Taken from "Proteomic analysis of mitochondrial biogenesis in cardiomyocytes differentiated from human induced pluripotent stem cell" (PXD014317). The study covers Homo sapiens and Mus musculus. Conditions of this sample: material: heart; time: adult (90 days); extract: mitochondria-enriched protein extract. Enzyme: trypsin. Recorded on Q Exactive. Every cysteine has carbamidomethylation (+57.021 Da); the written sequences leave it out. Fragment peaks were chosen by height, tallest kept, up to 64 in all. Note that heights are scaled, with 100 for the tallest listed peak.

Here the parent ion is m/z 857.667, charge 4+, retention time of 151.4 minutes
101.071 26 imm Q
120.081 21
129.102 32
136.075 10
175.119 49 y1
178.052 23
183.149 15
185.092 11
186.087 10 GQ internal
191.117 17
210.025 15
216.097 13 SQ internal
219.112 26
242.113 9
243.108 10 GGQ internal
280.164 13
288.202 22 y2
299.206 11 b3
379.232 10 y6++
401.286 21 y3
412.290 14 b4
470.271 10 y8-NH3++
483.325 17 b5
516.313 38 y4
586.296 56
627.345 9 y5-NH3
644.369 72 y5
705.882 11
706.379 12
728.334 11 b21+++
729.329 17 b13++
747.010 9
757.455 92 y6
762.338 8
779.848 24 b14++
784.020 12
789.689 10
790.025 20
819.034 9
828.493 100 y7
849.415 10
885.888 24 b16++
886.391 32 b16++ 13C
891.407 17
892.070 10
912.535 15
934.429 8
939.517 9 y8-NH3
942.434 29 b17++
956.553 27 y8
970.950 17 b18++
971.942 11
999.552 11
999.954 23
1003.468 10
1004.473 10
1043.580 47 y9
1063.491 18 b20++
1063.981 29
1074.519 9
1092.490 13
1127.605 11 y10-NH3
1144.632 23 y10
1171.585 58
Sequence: KAVLASM[+15.9949]DNENMHTPDIGGQGTTSQAIQDIIR, low, 55%; alternatively KAVLASMDNENM[+15.9949]HTPDIGGQGTTSQAIQDIIR, low, 45%
Same sequence; the site is what is uncertain.
Organism: Mus musculus
Observed mass: 3426.639 Da